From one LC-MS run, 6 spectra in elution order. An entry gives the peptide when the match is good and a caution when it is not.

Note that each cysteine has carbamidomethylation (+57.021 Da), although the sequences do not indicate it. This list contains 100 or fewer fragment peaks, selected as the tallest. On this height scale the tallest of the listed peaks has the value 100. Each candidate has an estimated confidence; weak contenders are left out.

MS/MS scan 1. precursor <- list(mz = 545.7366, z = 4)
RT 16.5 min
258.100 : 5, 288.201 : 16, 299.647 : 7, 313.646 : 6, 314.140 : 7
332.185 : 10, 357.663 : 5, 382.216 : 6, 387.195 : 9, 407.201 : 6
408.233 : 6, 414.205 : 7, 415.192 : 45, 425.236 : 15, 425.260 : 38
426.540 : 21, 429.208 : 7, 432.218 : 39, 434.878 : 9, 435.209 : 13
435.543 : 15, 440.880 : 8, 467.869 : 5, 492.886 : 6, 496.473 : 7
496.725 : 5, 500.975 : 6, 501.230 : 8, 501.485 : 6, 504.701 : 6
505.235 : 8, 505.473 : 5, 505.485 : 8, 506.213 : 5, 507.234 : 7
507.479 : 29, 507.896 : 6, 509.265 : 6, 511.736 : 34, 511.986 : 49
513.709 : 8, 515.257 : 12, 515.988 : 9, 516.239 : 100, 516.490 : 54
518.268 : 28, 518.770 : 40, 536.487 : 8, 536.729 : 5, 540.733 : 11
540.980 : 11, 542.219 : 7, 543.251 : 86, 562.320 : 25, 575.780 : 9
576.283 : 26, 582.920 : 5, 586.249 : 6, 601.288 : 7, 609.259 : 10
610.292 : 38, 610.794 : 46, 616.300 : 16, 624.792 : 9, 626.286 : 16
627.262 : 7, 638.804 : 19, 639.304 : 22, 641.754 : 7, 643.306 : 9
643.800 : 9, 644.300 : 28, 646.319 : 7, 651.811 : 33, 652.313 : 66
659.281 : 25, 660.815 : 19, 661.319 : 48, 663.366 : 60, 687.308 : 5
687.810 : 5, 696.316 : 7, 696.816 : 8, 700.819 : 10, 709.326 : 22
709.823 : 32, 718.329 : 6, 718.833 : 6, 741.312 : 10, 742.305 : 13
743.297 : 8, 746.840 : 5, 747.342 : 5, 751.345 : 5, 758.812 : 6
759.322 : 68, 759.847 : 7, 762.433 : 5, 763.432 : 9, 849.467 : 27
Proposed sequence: unknown
Observed mass: 2178.917 Da

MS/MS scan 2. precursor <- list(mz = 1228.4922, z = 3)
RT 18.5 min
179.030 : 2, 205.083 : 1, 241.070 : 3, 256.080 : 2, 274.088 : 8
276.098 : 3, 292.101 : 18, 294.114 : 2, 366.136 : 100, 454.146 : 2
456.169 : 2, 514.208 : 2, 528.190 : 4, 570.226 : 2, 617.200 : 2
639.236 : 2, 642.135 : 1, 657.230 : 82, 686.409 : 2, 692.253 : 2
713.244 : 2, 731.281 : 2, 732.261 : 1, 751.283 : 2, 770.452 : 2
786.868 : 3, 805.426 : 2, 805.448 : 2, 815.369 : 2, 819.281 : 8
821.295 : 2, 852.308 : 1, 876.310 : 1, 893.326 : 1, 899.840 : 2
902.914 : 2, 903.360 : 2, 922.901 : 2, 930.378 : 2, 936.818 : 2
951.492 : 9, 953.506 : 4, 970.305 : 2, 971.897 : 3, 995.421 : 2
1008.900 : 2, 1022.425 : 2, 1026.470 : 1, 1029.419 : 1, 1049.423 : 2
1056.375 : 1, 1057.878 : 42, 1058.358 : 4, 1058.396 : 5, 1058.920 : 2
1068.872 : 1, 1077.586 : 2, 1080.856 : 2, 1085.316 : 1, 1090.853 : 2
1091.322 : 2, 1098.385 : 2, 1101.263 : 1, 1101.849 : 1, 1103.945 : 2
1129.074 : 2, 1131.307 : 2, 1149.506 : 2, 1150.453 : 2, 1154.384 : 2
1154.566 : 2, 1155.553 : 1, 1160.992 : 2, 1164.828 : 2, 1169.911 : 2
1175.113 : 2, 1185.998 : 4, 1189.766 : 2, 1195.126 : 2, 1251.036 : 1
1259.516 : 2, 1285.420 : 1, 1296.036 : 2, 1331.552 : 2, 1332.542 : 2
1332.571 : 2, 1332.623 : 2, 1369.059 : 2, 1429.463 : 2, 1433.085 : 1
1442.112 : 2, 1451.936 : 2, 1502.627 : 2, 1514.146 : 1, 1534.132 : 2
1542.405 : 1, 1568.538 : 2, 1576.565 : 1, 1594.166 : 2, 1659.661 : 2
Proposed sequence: not identified
Observed mass: 3682.455 Da

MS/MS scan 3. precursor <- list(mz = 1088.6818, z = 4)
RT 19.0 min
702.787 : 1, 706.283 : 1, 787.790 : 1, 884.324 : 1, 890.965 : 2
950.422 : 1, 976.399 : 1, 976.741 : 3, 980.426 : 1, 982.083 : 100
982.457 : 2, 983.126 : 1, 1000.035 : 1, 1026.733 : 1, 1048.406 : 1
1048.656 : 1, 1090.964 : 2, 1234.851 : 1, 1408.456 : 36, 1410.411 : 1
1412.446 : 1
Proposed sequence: unassigned
Observed mass: 4350.698 Da

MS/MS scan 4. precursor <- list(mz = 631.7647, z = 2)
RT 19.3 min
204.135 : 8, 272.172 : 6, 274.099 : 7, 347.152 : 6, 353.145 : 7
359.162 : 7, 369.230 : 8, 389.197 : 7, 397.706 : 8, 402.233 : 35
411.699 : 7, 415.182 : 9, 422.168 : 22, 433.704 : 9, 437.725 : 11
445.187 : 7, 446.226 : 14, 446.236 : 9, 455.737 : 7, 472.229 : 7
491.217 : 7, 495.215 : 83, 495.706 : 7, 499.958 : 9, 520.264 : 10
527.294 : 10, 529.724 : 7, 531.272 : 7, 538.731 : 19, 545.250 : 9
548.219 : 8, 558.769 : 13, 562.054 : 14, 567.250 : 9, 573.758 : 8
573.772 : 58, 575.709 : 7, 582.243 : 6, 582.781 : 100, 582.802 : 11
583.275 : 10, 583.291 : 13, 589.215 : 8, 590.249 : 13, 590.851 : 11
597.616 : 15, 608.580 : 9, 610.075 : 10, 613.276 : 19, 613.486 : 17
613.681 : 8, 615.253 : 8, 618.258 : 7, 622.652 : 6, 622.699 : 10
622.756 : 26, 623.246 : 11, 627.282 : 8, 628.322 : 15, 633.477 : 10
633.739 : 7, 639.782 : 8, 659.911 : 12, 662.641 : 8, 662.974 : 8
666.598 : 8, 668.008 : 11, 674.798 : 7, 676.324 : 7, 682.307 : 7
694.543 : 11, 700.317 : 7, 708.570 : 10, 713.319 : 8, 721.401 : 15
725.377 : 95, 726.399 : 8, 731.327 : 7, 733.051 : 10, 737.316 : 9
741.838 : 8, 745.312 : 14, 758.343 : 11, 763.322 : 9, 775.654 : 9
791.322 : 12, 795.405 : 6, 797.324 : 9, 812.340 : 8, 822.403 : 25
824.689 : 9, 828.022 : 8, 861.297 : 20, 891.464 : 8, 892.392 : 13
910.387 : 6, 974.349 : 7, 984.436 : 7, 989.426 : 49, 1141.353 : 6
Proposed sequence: no reliable match
Observed mass: 1261.515 Da

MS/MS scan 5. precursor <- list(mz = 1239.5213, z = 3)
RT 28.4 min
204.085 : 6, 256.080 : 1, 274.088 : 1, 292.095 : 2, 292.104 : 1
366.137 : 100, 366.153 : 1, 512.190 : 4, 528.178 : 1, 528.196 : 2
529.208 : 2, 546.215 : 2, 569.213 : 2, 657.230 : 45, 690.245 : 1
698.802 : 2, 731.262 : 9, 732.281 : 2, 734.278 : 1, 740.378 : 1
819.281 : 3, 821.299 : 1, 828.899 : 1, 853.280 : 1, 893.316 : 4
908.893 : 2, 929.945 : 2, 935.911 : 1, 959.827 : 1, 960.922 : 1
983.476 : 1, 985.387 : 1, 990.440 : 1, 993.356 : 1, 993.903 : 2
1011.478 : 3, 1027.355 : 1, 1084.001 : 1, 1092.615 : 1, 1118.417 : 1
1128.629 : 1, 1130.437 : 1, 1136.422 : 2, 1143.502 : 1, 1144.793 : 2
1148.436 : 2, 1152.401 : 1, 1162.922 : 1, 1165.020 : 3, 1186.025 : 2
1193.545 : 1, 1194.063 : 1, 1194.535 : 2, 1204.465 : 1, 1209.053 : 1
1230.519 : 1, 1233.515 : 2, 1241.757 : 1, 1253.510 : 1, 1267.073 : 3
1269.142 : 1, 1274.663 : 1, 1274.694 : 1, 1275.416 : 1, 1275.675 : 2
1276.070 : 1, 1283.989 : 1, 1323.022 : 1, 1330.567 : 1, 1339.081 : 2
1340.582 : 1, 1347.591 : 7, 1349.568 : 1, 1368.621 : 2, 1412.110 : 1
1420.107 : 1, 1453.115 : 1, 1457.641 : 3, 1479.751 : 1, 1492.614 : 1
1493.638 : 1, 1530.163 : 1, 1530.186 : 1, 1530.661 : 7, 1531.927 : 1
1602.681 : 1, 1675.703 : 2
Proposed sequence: unidentified
Observed mass: 3715.542 Da

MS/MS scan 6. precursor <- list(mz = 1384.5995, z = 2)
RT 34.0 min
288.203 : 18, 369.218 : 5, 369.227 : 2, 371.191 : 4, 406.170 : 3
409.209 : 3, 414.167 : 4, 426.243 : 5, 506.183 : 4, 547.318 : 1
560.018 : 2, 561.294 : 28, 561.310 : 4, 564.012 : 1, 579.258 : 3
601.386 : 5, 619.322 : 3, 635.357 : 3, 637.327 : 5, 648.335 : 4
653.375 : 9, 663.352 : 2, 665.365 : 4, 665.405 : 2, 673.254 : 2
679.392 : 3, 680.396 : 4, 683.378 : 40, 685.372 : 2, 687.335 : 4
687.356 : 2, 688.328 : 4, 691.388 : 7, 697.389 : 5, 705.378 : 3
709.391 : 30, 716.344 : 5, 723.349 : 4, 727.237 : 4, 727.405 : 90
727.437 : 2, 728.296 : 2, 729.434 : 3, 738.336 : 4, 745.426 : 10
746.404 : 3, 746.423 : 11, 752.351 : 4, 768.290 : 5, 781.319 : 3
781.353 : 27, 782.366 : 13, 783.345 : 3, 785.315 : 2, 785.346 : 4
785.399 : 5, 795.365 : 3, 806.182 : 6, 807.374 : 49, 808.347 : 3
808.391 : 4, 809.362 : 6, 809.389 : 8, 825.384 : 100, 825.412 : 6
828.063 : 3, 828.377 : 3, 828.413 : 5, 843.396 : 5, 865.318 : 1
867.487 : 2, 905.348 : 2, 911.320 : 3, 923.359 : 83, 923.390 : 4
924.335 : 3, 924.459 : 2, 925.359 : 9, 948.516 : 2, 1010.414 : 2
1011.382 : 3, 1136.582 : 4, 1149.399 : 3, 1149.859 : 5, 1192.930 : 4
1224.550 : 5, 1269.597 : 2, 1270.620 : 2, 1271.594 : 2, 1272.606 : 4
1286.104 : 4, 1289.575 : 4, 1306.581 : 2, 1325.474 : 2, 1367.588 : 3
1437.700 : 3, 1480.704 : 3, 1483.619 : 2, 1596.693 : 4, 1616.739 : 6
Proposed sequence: no confident match
Observed mass: 2767.184 Da

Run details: The origin of the sample is Homo sapiens. Proteins were proteolysed with trypsin. The spectra were recorded on autoflex.